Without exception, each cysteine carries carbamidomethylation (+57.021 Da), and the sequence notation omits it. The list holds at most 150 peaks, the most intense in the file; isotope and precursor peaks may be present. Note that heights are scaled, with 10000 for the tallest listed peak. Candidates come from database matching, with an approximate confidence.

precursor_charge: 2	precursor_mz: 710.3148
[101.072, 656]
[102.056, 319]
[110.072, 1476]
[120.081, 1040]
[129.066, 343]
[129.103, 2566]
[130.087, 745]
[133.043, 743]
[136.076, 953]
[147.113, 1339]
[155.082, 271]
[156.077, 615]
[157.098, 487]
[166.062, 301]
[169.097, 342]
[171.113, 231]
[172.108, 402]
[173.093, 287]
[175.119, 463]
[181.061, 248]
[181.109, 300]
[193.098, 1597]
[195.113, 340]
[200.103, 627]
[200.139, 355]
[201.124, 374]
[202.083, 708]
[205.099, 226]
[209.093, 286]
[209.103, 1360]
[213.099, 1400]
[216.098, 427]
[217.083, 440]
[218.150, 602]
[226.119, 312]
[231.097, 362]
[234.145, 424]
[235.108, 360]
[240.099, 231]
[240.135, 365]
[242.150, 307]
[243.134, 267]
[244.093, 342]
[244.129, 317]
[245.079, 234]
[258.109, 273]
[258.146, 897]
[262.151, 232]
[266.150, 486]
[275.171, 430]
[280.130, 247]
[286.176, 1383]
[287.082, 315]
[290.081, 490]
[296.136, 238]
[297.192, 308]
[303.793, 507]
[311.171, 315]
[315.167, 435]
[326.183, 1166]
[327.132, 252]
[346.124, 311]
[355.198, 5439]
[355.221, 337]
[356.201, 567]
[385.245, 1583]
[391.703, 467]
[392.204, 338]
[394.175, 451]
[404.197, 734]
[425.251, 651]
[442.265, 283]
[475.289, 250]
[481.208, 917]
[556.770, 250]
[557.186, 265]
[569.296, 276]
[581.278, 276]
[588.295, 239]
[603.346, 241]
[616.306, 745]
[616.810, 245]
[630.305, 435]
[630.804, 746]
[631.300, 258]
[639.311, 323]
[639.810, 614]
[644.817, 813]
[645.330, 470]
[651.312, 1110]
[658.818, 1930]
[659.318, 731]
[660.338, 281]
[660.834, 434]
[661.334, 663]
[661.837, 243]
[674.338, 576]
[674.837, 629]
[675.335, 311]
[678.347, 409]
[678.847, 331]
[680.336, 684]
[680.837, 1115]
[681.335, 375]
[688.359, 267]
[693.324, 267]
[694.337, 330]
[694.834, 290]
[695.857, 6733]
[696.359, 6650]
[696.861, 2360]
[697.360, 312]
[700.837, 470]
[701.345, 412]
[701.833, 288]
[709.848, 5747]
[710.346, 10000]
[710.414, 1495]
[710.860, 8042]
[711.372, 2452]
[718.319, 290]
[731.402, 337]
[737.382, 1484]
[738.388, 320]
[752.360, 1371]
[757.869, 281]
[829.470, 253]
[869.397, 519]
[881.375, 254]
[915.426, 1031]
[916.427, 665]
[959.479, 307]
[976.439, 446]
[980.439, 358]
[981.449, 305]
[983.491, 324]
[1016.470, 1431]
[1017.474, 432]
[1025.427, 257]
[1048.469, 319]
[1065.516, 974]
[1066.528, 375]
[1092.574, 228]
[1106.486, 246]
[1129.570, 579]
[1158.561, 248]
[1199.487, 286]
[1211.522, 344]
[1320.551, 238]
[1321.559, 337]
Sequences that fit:
#1 VGSCTYTGLSCSK: confident, 99%
PTMs: only the fixed ones
Chemical formula: C57H94N16O22S2
Calculated monoisotopic mass: 1418.6170 Da
Precursor error: -1.4 ppm
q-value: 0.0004
Neutral mass: 1418.615 Da
Cleavage: one end was not made by the enzyme
Fragment annotation: 147.113 [y1]; 234.145 [y2]; 394.175 [y3]; 481.208 [y4]; 651.312 [y6]; 752.360 [y7]; 915.426 [y8]; 1016.470 [y9]; 1320.551 [y12]; 157.098 [b2]; 244.129 [b3]; 130.087 [y1-17]; 226.119 [b3-18]; 129.103 [a2]; 133.043 [immonium C(cam)]; 136.076 [immonium Y]; 916.427 [y8 M+1]; 1017.474 [y9 M+1]; 1321.559 [y12 M+1]

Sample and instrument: The sample was sourced from Actinia fragacea. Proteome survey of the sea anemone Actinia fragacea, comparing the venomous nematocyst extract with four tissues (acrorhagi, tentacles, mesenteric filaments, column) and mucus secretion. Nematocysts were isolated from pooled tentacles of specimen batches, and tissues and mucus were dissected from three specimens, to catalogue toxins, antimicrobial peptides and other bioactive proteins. The proteins had been digested by trypsin. Fragmentation: HCD; instrument: Q Exactive HF.